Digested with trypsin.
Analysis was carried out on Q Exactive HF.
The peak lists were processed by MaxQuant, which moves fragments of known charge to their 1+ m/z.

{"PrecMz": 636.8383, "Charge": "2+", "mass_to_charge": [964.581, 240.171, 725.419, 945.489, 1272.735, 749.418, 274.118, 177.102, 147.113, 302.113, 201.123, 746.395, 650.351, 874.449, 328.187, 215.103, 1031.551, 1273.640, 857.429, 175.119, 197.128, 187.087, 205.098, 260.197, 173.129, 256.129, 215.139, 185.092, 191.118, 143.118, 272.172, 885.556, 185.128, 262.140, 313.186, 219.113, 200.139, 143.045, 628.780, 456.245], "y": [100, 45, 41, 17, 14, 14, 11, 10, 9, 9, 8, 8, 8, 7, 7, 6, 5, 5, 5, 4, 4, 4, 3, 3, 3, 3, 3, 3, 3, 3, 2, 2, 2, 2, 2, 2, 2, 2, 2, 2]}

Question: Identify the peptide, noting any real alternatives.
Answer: VDIAQLEEDLK (99%)

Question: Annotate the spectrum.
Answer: 945.489 y8 | 147.113 y1 | 746.395 y6 | 874.449 y7 | 328.187 b3 | 215.103 b2 | 857.429 y7-NH3 | 260.197 y2

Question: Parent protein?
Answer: Hyaluronan mediated motility receptor (Hmmr, Q00547), residues 253 to 263.

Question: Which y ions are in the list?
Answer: y1, y2, y6, y7 and y8.